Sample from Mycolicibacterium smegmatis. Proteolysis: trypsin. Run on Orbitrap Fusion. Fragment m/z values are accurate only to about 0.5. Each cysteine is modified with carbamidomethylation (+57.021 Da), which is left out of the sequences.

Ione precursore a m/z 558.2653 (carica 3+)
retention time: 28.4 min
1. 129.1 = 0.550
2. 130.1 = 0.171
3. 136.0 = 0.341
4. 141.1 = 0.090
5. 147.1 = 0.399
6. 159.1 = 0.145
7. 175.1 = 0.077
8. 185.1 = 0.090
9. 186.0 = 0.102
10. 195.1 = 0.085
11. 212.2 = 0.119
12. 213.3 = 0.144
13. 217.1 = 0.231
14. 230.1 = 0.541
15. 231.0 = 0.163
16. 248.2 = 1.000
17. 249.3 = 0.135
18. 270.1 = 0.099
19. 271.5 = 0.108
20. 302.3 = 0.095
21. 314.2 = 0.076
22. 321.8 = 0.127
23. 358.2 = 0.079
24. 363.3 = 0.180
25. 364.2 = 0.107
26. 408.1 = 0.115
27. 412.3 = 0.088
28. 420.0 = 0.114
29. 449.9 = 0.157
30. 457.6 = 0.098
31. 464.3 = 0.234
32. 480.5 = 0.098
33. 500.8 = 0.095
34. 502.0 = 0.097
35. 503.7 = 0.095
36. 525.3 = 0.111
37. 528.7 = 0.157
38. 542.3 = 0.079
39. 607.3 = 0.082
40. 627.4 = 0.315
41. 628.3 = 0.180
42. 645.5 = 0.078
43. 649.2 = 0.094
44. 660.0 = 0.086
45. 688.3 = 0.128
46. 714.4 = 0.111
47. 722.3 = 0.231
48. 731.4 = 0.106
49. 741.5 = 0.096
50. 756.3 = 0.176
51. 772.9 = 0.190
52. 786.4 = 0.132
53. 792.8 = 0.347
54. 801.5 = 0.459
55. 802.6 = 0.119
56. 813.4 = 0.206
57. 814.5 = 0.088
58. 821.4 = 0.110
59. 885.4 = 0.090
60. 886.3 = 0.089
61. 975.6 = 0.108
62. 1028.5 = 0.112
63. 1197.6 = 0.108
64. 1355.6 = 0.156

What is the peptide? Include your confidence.
AGTERPFTGEYTDTK, high

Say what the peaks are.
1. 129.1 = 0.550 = b2
2. 130.1 = 0.171 = n/a
3. 136.0 = 0.341 = imm. Y
4. 141.1 = 0.090 = n/a
5. 147.1 = 0.399 = y1
6. 159.1 = 0.145 = n/a
7. 175.1 = 0.077 = n/a
8. 185.1 = 0.090 = n/a
9. 186.0 = 0.102 = n/a
10. 195.1 = 0.085 = n/a
11. 212.2 = 0.119 = n/a
12. 213.3 = 0.144 = n/a
13. 217.1 = 0.231 = n/a
14. 230.1 = 0.541 = b3
15. 231.0 = 0.163 = n/a
16. 248.2 = 1.000 = y2
17. 249.3 = 0.135 = n/a
18. 270.1 = 0.099 = n/a
19. 271.5 = 0.108 = n/a
20. 302.3 = 0.095 = n/a
21. 314.2 = 0.076 = y5^2+
22. 321.8 = 0.127 = n/a
23. 358.2 = 0.079 = n/a
24. 363.3 = 0.180 = y3
25. 364.2 = 0.107 = n/a
26. 408.1 = 0.115 = n/a
27. 412.3 = 0.088 = n/a
28. 420.0 = 0.114 = n/a
29. 449.9 = 0.157 = n/a
30. 457.6 = 0.098 = y8^2+
31. 464.3 = 0.234 = y4
32. 480.5 = 0.098 = n/a
33. 500.8 = 0.095 = n/a
34. 502.0 = 0.097 = n/a
35. 503.7 = 0.095 = n/a
36. 525.3 = 0.111 = n/a
37. 528.7 = 0.157 = n/a
38. 542.3 = 0.079 = n/a
39. 607.3 = 0.082 = n/a
40. 627.4 = 0.315 = y5
41. 628.3 = 0.180 = n/a
42. 645.5 = 0.078 = n/a
43. 649.2 = 0.094 = n/a
44. 660.0 = 0.086 = n/a
45. 688.3 = 0.128 = n/a
46. 714.4 = 0.111 = n/a
47. 722.3 = 0.231 = y12^2+
48. 731.4 = 0.106 = n/a
49. 741.5 = 0.096 = n/a
50. 756.3 = 0.176 = y6
51. 772.9 = 0.190 = y13^2+
52. 786.4 = 0.132 = n/a
53. 792.8 = 0.347 = n/a
54. 801.5 = 0.459 = y14^2+
55. 802.6 = 0.119 = n/a
56. 813.4 = 0.206 = y7
57. 814.5 = 0.088 = y7 isotope
58. 821.4 = 0.110 = n/a
59. 885.4 = 0.090 = n/a
60. 886.3 = 0.089 = n/a
61. 975.6 = 0.108 = n/a
62. 1028.5 = 0.112 = b10-H2O
63. 1197.6 = 0.108 = n/a
64. 1355.6 = 0.156 = n/a

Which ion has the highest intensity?
The peak at m/z 248.2 is assigned to y2, which represents the last 2 residues (TK), charge 1+.

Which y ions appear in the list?
y1, y2, y3, y4, y5, y6, y7, y8, y12, y13 and y14.